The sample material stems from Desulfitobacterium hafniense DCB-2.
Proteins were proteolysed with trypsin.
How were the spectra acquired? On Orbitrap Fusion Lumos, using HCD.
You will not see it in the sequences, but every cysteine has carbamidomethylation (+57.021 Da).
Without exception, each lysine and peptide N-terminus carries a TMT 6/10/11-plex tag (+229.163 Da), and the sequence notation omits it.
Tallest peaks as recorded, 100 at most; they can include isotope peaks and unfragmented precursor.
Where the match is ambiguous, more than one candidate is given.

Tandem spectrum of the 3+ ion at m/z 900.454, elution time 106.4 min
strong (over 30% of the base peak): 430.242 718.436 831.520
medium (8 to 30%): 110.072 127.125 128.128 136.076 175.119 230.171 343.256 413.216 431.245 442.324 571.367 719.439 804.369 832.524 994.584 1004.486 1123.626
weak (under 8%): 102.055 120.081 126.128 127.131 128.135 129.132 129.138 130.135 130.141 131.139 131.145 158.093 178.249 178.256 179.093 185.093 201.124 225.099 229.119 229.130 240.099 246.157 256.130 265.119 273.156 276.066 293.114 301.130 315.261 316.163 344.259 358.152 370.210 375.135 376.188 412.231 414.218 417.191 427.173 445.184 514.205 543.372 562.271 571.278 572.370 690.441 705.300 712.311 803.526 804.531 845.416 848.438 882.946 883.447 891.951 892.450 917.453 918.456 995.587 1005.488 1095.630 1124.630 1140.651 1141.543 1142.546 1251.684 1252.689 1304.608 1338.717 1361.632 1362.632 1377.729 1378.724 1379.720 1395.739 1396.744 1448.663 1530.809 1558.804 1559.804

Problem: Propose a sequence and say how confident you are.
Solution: IVEFIYEQSGYHSIVCDPSAR
P(correct): 99%

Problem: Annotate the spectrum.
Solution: 430.24 (y4), 718.44 (b4), 831.52 (b5), 571.37 (b3), 136.08 (imm(Y)), 110.07 (imm(H)), 1004.49 (y9), 230.17 (tag ion), 343.26 (b1), 994.58 (b6), 832.52 (b5 13C), 431.25 (y4 13C), 175.12 (y1), 1123.63 (b7), 719.44 (b4 13C), 413.22 (y4-17), 128.13 (reporter), 442.32 (b2), 804.37 (y7), 127.13 (reporter), 127.13 (reporter), 1005.49 (y9 13C), 315.26 (a1), 917.45 (y8), 1141.54 (y10), 690.44 (a4), 1124.63 (b7 13C), 572.37 (b3 13C), 225.10 (internal HS), 803.53 (a5), 120.08 (imm(F)), 705.30 (y6), 412.23 (y4-18), 995.59 (b6 13C), 543.37 (a3), 130.14 (reporter), 158.09 (y1-17), 1251.68 (b8), 293.11 (internal YE), 126.13 (reporter), 316.16 (y3-17), 882.95 (b13-18(2+)), 131.15 (reporter), 129.13 (reporter), 1377.73 (b10-18), 265.12 (internal YE-28), 229.12 (internal VE), 445.18 (internal SGYH), 128.14 (reporter), 1142.55 (y10 13C), 918.46 (y8 13C), 301.13 (internal YH), 131.14 (reporter), 1252.69 (b8 13C), 376.19 (internal VEF), 1558.80 (b11), 1395.74 (b10), 276.07 (internal CD), 130.14 (reporter), 1448.66 (y13), 256.13 (internal PSA), 891.95 (b13(2+)), 1396.74 (b10 13C), 102.06 (imm(E)), 1559.80 (b11 13C), 201.12 (internal SI), 1304.61 (y11), 1095.63 (a7), 571.28 (y10(2+)), 883.45 (b13-18(2+) 13C), 1338.72 (b9), 344.26 (b1 13C), 229.13 (y2-17), 129.14 (reporter), 892.45 (b13(2+) 13C), 414.22 (y4-17 13C), 246.16 (y2), 1378.72 (b10-18 13C), 1530.81 (a11), 1362.63 (y12 13C), 375.14 (internal VCD), 1379.72 (b10-18 13C2), 804.53 (a5 13C), 358.15 (internal GYH), 562.27 (y10-18(2+)), 185.09 (internal PS), 1361.63 (y12), 848.44 (b12(2+))